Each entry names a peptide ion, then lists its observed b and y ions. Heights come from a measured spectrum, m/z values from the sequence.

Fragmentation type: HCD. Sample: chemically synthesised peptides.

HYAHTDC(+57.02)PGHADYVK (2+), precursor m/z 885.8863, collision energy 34
147.113 14 y1+
246.181 9 y2+
301.130 100 b2+
372.167 28 b3+
409.245 21 y3+
509.226 11 b4+
524.271 11 y4+
588.736 10 b10++
595.309 14 y5+
624.254 7 b11++
681.768 45 b12++
725.300 18 b6+
732.367 6 y6+
735.825 6 y13++
763.299 24 b13++
812.833 9 b14++
817.357 11 y14++
885.331 14 b7+
886.442 14 y8+
1039.405 14 b9+
1046.472 25 y9+
1161.499 13 y10+
1176.464 8 b10+
1247.501 7 b11+
1262.547 20 y11+
1362.528 8 b12+
1399.606 28 y12+
1470.643 31 y13+

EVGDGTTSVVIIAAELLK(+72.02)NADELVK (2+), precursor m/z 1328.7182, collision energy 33
147.113 21 y1+
229.118 11 b2+
246.181 15 y2+
286.140 7 b3+
359.265 16 y3+
401.167 10 b4+
458.188 6 b5+
488.308 37 y4+
559.236 13 b6+
603.335 38 y5+
660.284 6 b7+
674.372 40 y6+
747.316 16 b8+
788.415 88 y7+
846.384 24 b9+
945.452 21 b10+
988.531 87 y8+
1058.536 15 b11+
1101.615 59 y9+
1171.620 3 b12+
1214.699 41 y10+
1242.658 5 b13+
1343.742 35 y11+
1414.779 70 y12+
1485.816 100 y13+
1598.900 66 y14+
1711.984 56 y15+
1811.052 36 y16+
1910.121 9 y17+
1997.153 6 y18+

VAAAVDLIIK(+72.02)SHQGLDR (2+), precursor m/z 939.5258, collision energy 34
171.113 24 b2+
175.119 26 y1+
242.150 52 b3+
290.146 5 y2+
313.187 48 b4+
412.255 4 b5+
460.251 15 y4+
506.762 3 y8++
527.282 14 b6+
563.304 7 y9++
588.310 41 y5+
619.846 4 y10++
640.366 15 b7+
676.388 6 y11++
725.369 19 y6+
733.902 6 y12++
753.451 8 b8+
783.436 3 y13++
812.401 49 y7+
818.954 3 y14++
854.473 6 y15++
1012.517 65 y8+
1125.601 100 y9+
1238.685 62 y10+
1351.769 26 y11+
1466.796 65 y12+
1565.865 17 y13+
1636.902 5 y14+
1707.939 3 y15+

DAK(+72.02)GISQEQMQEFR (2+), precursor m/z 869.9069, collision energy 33
175.119 12 y1+
187.071 5 b2+
322.187 20 y2+
387.187 48 b3+
444.209 34 b4+
451.230 10 y3+
515.246 1 b9++
557.293 5 b5+
579.289 12 y4+
644.325 1 b6+
648.306 1 y10++
710.329 13 y5+
772.384 1 b7+
776.875 1 y12++
838.388 18 y6+
901.426 1 b8+
967.430 20 y7+
1095.489 20 y8+
1182.521 100 y9+
1295.605 15 y10+
1352.626 61 y11+
1552.742 1 y12+

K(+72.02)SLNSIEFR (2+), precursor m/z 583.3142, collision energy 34
175.119 28 y1+
288.155 6 b2+
322.187 16 y2+
383.198 1 y6++
401.239 3 b3+
422.724 7 b7++
451.230 3 y3+
564.314 3 y4+
651.346 8 y5+
765.389 100 y6+
844.441 7 b7+
878.473 19 y7+
965.505 22 y8+

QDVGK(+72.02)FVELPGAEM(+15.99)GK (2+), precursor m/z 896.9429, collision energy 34
147.113 11 y1+
204.134 3 y2+
244.093 30 b2+
343.161 18 b3+
351.170 15 y3+
400.183 21 b4+
480.212 10 y4+
551.249 7 y5+
600.299 7 b5+
608.271 8 y6+
705.324 100 y7+
747.367 3 b6+
818.408 16 y8+
947.450 16 y9+
1046.519 19 y10+
1193.587 26 y11+
1393.703 3 y12+
1450.725 4 y13+

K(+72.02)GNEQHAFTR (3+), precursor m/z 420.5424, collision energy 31
175.119 100 y1+
251.119 1 b4++
258.145 16 b2+
276.167 25 y2+
316.169 23 y5++
372.188 20 b3+
383.678 17 b6++
419.196 5 b7++
423.235 40 y3+
444.720 9 y7++
492.730 3 b8++
494.272 64 y4+
501.230 11 b4+
501.741 17 y8++
530.252 90 y9++
629.289 9 b5+
631.331 33 y5+
759.390 15 y6+
766.348 1 b6+
837.385 1 b7+
888.432 3 y7+